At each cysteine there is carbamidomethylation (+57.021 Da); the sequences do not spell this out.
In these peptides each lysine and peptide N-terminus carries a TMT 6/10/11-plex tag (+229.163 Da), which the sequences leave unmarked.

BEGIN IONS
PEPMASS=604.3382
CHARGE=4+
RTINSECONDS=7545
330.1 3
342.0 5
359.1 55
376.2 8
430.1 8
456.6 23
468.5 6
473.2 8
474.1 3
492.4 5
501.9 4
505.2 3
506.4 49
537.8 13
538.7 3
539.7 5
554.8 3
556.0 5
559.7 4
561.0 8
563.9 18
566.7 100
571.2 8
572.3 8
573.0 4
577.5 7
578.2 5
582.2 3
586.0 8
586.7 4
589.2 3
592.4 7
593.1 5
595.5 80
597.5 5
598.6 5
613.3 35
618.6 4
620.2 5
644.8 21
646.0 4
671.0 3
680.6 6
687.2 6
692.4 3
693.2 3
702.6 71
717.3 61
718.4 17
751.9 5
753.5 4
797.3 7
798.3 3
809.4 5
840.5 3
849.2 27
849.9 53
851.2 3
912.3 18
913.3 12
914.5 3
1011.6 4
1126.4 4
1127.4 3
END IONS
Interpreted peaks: 359.1: y4^2 or y1-17 | 376.2: y1 | 456.6: b6^2 | 505.2: y2 | 506.4: b7^2 | 537.8: y5^2 | 563.9: b8^2 | 571.2: b3 | 595.5: y6^2 | 613.3: b9^2 | 620.2: y3 | 644.8: y7^2 | 702.6: y8^2 | 717.3: y4 | 718.4: y4 M+1 | 751.9: y9^2 | 797.3: b5 | 798.3: b5 M+1 | 809.4: y10^2 | 849.9: b11^2 | 912.3: b6 | 913.3: b6 M+1
Best hit: LLDPEDVDVDKPDEK - secure
Modifications: only the fixed ones; Molecular formula: C98[13C]12H179N20[15N]3O36; Calculated monoisotopic mass: 2413.3197 Da; Precursor error: +1.7 ppm; Precursor neutral mass: 2413.324 Da

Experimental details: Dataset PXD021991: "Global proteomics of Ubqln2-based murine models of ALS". Species in the dataset: Homo sapiens and Mus musculus. Conditions of this sample: material: hippocampus; tmt channels: Ubqln2 knockout and wild type littermates mixed; method: TMT10-plex SPS-MS3, Orbitrap Fusion; fraction: 10. Digestion protease: trypsin. Acquired with CID fragmentation. Low-resolution MS/MS; allow 0.5 m/z on fragment masses.